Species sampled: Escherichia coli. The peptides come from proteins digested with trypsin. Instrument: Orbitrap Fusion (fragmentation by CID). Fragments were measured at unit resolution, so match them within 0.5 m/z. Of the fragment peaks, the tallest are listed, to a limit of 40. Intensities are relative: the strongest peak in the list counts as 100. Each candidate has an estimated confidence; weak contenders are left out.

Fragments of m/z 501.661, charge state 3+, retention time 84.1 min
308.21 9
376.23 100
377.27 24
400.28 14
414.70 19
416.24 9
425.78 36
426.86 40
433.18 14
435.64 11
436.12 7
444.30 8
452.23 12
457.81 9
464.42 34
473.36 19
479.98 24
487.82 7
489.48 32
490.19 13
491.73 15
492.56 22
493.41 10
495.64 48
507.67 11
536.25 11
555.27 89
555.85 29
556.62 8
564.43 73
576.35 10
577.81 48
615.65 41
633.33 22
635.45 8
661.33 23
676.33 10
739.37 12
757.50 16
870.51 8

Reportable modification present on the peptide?
Yes, list a TMT 6/10/11-plex tag on the N-terminus and a TMT 6/10/11-plex tag on K10.

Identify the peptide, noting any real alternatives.
[TMT6plex]-VVLESLGSIK[TMT6plex] [near certain]

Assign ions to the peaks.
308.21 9 unknown
376.23 100 y1
377.27 24 y1 isotope
400.28 14 a2
414.70 19 unknown
416.24 9 unknown
425.78 36 unknown
426.86 40 b6-H2O²⁺
433.18 14 unknown
435.64 11 b6²⁺
436.12 7 unknown
444.30 8 unknown
452.23 12 unknown
457.81 9 unknown
464.42 34 b7²⁺
473.36 19 unknown
479.98 24 unknown
487.82 7 unknown
489.48 32 y2
490.19 13 unknown
491.73 15 unknown
492.56 22 unknown
493.41 10 unknown
495.64 48 precursor-H2O³⁺
507.67 11 b8²⁺
536.25 11 unknown
555.27 89 b9-H2O²⁺
555.85 29 unknown
556.62 8 unknown
564.43 73 b9²⁺
576.35 10 y3
577.81 48 unknown
615.65 41 unknown
633.33 22 y4
635.45 8 unknown
661.33 23 unknown
676.33 10 unknown
739.37 12 unknown
757.50 16 b5
870.51 8 b6

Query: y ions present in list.
y1, y2, y3 and y4.

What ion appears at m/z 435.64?
That's b6²⁺ at m/z 435.64, in other words the first 6 residues (VVLESL), charge 2+.

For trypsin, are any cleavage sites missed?
Missed sites: 0.

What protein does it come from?
Delta-aminolevulinic acid dehydratase (hemB, P0ACB2), residues 293 to 302.